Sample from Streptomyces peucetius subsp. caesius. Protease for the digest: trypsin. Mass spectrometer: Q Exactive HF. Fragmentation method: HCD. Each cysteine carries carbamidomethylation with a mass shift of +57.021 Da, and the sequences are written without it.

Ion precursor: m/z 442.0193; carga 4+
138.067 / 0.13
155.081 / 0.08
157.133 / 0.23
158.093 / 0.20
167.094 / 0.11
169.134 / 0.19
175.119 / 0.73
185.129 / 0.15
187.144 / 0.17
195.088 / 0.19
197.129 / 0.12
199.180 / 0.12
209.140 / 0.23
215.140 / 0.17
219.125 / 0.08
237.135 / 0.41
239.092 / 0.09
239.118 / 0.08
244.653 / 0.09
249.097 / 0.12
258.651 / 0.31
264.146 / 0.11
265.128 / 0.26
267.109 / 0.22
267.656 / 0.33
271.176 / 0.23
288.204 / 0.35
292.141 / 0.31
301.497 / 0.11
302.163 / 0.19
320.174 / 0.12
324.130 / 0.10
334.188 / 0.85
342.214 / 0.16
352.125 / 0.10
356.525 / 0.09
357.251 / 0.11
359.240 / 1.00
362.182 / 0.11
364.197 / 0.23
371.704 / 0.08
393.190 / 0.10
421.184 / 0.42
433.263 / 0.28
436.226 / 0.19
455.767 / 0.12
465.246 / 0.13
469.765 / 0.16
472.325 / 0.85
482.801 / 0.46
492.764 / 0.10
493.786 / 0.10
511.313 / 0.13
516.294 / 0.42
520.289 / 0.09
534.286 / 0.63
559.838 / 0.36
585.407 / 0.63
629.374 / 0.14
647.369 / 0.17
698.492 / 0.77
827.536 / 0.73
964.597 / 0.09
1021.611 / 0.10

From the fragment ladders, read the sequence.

Precursor record: m/z 442.0193 | charge 4+ | neutral mass 1764.048 Da.

y series, C-terminal residue first, counted from water plus a proton (19.018):
y1 175.119: +156.101 = R
y2 288.204: +113.085 = L/I
y3 359.240: +71.036 = A
y4 472.325: +113.085 = L/I
y5 585.407: +113.082 = L/I
y6 698.492: +113.085 = L/I
y7 827.536: +129.044 = E
y8 964.597: +137.061 = H
y9 1021.611: +57.014 = G
Remainder from the last y ion to MH+: 743.44 = residues left unassigned

The b ladder begins at 1.007 (a proton) and is read from the N-terminus:
b2 197.129: +196.122 = a gap that could be P + V
b3 334.188: +137.059 = H

b 334.188 plus y 1021.611 differs from the neutral mass plus two protons by 410.26 = residues left unassigned

Putting the steps together: {196.122}H{410.26}GHELLLALR. This is not a full sequence. Read L as L or I.

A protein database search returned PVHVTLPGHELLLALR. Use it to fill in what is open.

PV accounts for the 196.122 gap (calc. 196.121).
VTLP accounts for the 410.26 gap (calc. 410.253).
The whole peptide comes to 1764.041 Da, against 1764.048 measured.

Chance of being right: 99%
Ion assignments: int(PG) at 155.08; int(LA-CO) at 157.13; y_1-NH3 at 158.09; int(GH-CO) at 167.09; a_2 at 169.13; y_1 at 175.12; int(LA) at 185.13; int(TL-CO) at 187.14; int(GH) at 195.09; b_2 at 197.13; int(VH-CO) at 209.14; int(TL) at 215.14; int(VH) at 237.14; int(HE-H2O) at 249.10; b_5-H2O++ at 258.65; int(HE) at 267.11; b_5++ at 267.66; y_2-NH3 at 271.18; y_2 at 288.20; int(PGH) at 292.14; int(GHE) at 324.13; b_3 at 334.19; y_3-NH3 at 342.21; b_10+++ at 356.53; y_3 at 359.24; int(PGHE) at 421.18; b_9++ at 469.77; y_4 at 472.33; y_8++ at 482.80; y_9++ at 511.31; b_5-H2O at 516.29; b_10++ at 534.29; y_10++ at 559.84; y_5 at 585.41; b_6-H2O at 629.37; b_12++ at 647.37; y_6 at 698.49; y_7 at 827.54; y_8 at 964.60; y_9 at 1021.61